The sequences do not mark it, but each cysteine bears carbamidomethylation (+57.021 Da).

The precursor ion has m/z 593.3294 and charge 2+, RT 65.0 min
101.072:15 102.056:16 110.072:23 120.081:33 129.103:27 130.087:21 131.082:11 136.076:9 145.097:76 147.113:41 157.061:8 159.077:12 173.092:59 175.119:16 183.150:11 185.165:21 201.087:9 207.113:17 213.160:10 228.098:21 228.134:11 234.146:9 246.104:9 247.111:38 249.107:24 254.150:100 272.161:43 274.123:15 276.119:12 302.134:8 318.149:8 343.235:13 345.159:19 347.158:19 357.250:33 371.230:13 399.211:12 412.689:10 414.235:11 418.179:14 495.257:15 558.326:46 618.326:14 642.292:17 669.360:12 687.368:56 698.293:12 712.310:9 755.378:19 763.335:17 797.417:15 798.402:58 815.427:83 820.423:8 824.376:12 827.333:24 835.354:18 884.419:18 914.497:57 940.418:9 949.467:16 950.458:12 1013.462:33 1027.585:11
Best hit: GTLVQEGGSPIK
Probability: 0.99
Lower-ranked matches: n/a
Mods: none
Molecular formula: C51H88N14O18
Theoretical neutral mass: 1184.6401 Da
Precursor error: +3.5 ppm
Matched intensity: 50%
Bond coverage: 7 of 11
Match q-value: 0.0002
Protein: Succinyl-CoA:3-ketoacid coenzyme A transferase 1, mitochondrial (OXCT1, P55809)
Protein positions: 162-173
Organism: Homo sapiens
Precursor neutral mass: 1184.644 Da
Residues the ladder does not order: G1-T2, G7-S9, P10-I11
Annotated peaks: 101.07 is imm Q | 102.06 is imm E | 129.10 is y1-H2O | 130.09 is y1-NH3 | 131.08 is a2 | 147.11 is y1 | 159.08 is b2 | 185.17 is internal LV-CO | 213.16 is internal LV | 228.13 is internal VQ | 254.15 is b3-H2O | 272.16 is b3 | 343.24 is a4 | 357.25 is y3 | 371.23 is b4 | 399.21 is y8-H2O++ | 558.33 is y6 | 669.36 is y7-H2O | 687.37 is y7 | 797.42 is y8-H2O | 798.40 is y8-NH3 | 815.43 is y8 | 914.50 is y9 | 1027.59 is y10

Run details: This one is from Homo sapiens. Sample details: run type: pooled QC; method: Q Exactive HF-X, label-free data-dependent acquisition, unfractionated. The proteins underwent trypsin digestion. Fragmentation was carried out by HCD.